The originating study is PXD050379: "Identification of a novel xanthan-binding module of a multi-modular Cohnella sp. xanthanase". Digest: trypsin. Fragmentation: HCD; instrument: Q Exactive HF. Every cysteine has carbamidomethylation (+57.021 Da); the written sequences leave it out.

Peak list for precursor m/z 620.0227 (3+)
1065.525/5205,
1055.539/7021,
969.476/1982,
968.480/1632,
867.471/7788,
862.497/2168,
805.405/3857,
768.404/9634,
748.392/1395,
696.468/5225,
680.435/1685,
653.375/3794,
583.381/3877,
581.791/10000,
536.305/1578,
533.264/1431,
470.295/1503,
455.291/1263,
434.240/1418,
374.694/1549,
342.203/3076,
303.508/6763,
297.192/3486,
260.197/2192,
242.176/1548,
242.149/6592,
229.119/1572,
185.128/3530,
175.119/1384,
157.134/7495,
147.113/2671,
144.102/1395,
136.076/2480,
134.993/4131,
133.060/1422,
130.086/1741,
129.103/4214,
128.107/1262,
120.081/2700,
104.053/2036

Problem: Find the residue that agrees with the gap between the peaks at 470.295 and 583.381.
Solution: The gap amounts to 113.086; the matching residue is leucine or isoleucine (L/I) at residue mass 113.084.

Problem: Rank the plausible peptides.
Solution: LKDLILPPYGPDFELK
Chance of being right: 0.90

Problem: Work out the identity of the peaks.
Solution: imm(F) (120.081), y1-H2O (129.103), y1-NH3 (130.086), imm(Y) (136.076), y1 (147.113), y2 (260.197), internal DLI (342.203), y6 2+ (374.694), b4 (470.295), y9 2+ (533.264), y4 (536.305), y10 2+ (581.791), b5 (583.381), b6 (696.468), y6 (748.392), y7 (805.405), y8 (968.480), y8 M+1 (969.476), y9 (1065.525)

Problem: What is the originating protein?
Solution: Peptide ABC transporter substrate-binding protein (KB449_21935, A0ABT6TL90, Cohnella hashimotonis), residues 544 to 559.

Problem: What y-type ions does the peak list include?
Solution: y1, y2, y4, y6, y7, y8, y9 and y10.

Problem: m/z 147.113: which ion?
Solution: That's y1 at m/z 147.113, in other words the last residue (K), charge 1+.